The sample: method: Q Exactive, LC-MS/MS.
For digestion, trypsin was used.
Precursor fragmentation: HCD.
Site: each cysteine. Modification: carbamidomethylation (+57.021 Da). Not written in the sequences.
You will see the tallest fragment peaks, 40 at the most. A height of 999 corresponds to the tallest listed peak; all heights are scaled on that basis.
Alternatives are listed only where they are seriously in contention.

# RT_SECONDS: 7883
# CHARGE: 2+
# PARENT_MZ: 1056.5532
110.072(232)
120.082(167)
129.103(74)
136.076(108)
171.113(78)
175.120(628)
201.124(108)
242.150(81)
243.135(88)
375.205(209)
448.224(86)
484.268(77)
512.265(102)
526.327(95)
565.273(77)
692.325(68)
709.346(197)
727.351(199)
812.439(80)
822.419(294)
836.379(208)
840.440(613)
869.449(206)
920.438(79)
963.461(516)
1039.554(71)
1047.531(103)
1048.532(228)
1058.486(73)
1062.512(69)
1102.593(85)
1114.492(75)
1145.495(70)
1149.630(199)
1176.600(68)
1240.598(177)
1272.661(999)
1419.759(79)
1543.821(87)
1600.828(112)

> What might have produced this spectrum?
[Acetyl]-FGKHGGTIPIVPTAEFQDR (0.99)

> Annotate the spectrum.
1272.661 y11, 175.120 y1, 840.440 b8, 963.461 y8, 822.419 b8-H2O, 110.072 imm. H, 375.205 b3, 869.449 y16²⁺, 1149.630 b11, 727.351 b7, 709.346 b7-H2O, 120.082 imm. F, 1600.828 y15, 1047.531 p-H2O²⁺, 512.265 b4, 1543.821 y14, 812.439 a8, 565.273 y4, 484.268 a4, 1062.512 y9

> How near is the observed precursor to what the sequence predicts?
The computed m/z is 1056.5473; the error is therefore +5.6 ppm.

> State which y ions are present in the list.
y1, y4, y8, y9, y11, y14, y15 and y16.

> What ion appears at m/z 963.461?
m/z 963.461 is assigned as y8, that is, the last 8 residues (PTAEFQDR), charge 1+.